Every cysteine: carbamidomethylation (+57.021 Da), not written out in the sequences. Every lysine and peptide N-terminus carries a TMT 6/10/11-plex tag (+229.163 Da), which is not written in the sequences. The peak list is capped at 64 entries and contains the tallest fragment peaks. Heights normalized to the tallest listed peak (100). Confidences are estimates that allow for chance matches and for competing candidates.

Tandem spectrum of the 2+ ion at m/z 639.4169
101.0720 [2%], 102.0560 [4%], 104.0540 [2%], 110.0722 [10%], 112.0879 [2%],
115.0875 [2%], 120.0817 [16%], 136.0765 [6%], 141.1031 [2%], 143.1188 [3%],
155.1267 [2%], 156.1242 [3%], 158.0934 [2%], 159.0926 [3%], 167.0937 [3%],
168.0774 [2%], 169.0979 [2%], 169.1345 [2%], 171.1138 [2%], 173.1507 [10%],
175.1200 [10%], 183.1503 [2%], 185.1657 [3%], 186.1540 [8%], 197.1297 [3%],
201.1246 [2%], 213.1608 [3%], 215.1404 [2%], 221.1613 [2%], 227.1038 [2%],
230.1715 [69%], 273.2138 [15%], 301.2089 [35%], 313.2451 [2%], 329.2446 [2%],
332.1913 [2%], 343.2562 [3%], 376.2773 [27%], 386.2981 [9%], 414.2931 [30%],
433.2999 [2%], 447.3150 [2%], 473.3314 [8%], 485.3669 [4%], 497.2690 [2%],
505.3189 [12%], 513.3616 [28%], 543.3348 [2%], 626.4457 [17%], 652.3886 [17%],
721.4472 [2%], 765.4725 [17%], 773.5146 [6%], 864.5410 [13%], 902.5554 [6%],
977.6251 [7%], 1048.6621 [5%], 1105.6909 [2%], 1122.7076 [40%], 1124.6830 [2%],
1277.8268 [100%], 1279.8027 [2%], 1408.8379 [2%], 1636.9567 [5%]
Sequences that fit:
#1 AIVLFEK	almost certain, 99%
Calculated mass: 1276.8161 Da
Share of listed intensity explained: 72%
Backbone bonds with an ion: 6 of 6
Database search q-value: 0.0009
Measured neutral mass: 1276.819 Da
Peaks accounted for:
mz,ion
376.28,y1
505.32,y2
652.39,y3
765.47,y4
864.54,y5
977.63,y6
301.21,b1
414.29,b2
513.36,b3
626.45,b4
773.51,b5
902.56,b6
273.21,a1
386.30,a2
485.37,a3
1277.83,precursor
185.17,internal IV-CO
213.16,internal IV
102.06,Imm-E
120.08,Imm-F
230.17,whole tag

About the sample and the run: Source species: Cupriavidus necator H16. Conditions of this sample: strain: H16; material: cells. Protease used: trypsin. The spectra were recorded on Q Exactive. Note that fragments of known charge are reported as if singly charged.